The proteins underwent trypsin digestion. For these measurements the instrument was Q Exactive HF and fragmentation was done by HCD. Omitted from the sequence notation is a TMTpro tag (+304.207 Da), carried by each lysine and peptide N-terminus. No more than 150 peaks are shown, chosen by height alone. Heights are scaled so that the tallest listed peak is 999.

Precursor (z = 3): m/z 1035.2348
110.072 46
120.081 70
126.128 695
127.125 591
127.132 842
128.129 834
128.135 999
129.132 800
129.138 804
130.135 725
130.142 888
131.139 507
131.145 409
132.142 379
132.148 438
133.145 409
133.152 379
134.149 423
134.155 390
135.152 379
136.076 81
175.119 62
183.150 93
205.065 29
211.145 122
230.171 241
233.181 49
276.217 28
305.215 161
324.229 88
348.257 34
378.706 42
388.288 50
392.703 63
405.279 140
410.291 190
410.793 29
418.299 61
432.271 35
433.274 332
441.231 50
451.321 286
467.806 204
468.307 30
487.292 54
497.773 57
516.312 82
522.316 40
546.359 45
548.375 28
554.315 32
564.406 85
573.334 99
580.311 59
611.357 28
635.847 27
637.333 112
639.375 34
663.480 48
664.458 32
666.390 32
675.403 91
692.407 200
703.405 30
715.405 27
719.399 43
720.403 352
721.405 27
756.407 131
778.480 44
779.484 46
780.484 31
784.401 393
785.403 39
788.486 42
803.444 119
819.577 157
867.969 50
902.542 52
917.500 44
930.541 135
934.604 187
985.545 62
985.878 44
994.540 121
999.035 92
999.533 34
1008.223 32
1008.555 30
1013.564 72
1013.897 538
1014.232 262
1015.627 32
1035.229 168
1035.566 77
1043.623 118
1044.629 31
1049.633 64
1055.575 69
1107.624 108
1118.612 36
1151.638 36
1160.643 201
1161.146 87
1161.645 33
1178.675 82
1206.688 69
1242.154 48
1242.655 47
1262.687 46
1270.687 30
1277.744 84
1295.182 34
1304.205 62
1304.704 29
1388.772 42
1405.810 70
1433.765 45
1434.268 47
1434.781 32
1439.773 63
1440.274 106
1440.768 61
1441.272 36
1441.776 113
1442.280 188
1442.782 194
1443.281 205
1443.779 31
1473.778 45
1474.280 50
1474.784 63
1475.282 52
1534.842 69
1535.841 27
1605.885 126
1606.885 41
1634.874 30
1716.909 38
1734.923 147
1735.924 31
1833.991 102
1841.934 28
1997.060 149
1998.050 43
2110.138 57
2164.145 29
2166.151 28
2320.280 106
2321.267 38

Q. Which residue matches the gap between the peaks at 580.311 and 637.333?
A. They sit 57.022 apart, and that matches glycine (G) (residue mass 57.021).

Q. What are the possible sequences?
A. QM[Oxidation]GFPLIYVEAEQVEDDRVLK [firm, 99%]

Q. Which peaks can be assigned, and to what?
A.
  120.08 imm. F
  126.13 reporter ion
  127.13 reporter ion
  127.13 reporter ion
  128.13 reporter ion
  128.14 reporter ion
  129.13 reporter ion
  129.14 reporter ion
  130.14 reporter ion
  130.14 reporter ion
  131.14 reporter ion
  131.15 reporter ion
  132.14 reporter ion
  132.15 reporter ion
  133.15 reporter ion
  133.15 reporter ion
  134.15 reporter ion
  134.16 reporter ion
  135.15 reporter ion
  136.08 imm. Y
  183.15 internal PL-CO
  205.07 internal M[Oxidation]G
  211.15 internal PL
  305.22 intact tag
  324.23 internal PLI
  405.28 a1
  410.29 y4(2+)
  410.79 y4(2+) iso1
  433.27 b1
  451.32 y1
  467.81 y5(2+)
  468.31 y5(2+) iso1
  487.29 internal PLIY
  516.31 y6-H2O(2+)
  564.41 y2
  573.33 b3-CH4SO
  580.31 b2
  637.33 b3
  639.38 y8(2+)
  663.48 y3
  703.41 y9(2+)
  715.41 internal PLIYVE
  720.40 b4-CH4SO
  721.41 b4-CH4SO iso1
  756.41 a4
  784.40 b4
  785.40 b4 iso1
  803.44 y11(2+)
  819.58 y4
  867.97 y12(2+)
  917.50 y13(2+)
  930.54 b6-CH4SO
  934.60 y5
  994.54 b6
  999.04 y14(2+)
  999.53 y14(2+) iso1
  1013.90 precursor-CH4SO(3+)
  1014.23 precursor-CH4SO(3+) iso1
  1035.23 precursor(3+)
  1035.57 precursor(3+) iso1
  1043.62 b7-CH4SO
  1044.63 b7-CH4SO iso1
  1049.63 y6
  1055.58 y15(2+)
  1107.62 b7
  1151.64 y17-H2O(2+)
  1160.64 y17(2+)
  1161.15 y17(2+) iso1
  1161.65 y17(2+) iso2
  1178.68 y7
  1206.69 b8-CH4SO
  1262.69 y19(2+)
  1270.69 b8
  1277.74 y8
  1388.77 y9-NH3
  1405.81 y9
  1534.84 y10
  1535.84 y10 iso1
  1605.89 y11
  1606.89 y11 iso1
  1634.87 b12-CH4SO
  1716.91 y12-H2O
  1734.92 y12
  1735.92 y12 iso1
  1833.99 y13
  1997.06 y14
  1998.05 y14 iso1
  2110.14 y15
  2320.28 y17
  2321.27 y17 iso1

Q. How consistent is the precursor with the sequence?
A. Using the theoretical m/z of 1035.2258, one obtains an error of +8.7 ppm.